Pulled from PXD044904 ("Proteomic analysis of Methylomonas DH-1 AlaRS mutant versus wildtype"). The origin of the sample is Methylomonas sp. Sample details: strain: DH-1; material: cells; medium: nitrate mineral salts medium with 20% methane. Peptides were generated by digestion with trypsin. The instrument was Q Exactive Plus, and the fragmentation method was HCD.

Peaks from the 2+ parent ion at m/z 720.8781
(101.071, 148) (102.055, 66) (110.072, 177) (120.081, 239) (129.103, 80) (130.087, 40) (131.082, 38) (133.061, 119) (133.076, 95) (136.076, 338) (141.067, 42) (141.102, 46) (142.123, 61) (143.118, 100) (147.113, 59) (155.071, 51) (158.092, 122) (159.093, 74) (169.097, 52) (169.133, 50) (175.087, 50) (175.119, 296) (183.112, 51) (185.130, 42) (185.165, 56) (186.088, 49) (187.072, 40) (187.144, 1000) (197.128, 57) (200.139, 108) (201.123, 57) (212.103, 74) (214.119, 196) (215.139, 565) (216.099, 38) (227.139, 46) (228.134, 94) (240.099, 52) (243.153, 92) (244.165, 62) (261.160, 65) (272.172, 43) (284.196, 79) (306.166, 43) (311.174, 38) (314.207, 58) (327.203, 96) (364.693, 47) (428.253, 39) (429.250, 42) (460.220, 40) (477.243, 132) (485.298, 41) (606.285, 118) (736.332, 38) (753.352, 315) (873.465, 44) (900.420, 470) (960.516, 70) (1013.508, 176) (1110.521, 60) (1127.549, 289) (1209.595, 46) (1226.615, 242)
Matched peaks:
- y_1 +R, 175.119
- y_4 +NST, 477.243
- y_5 +E, 606.285
- y_6 +F, 753.352
- y_7 +F, 900.420
- y_8 +L, 1013.508
- y_9 +N, 1127.549
- y_10 +V, 1226.615
- b_2 +TI, 215.139
- b_3 +V, 314.207
- b_4 +N, 428.253
- y_1-NH3, 158.092
- y_4-NH3, 460.220
- y_6-NH3, 736.332
- y_9-NH3, 1110.521
- y_10-NH3, 1209.595
- b_2-H2O, 197.128
- a_2, 187.144
- int NL-CO, 200.139
- int VN, 214.119
- int NL, 228.134
- int LF, 261.160
- int IVN, 327.203
- immonium E, 102.055
- immonium F, 120.081
Peptide: TIVNLFFENSTR
Reliability: confident
Calculated monoisotopic mass: 1439.7409 Da
Explained intensity: 64%
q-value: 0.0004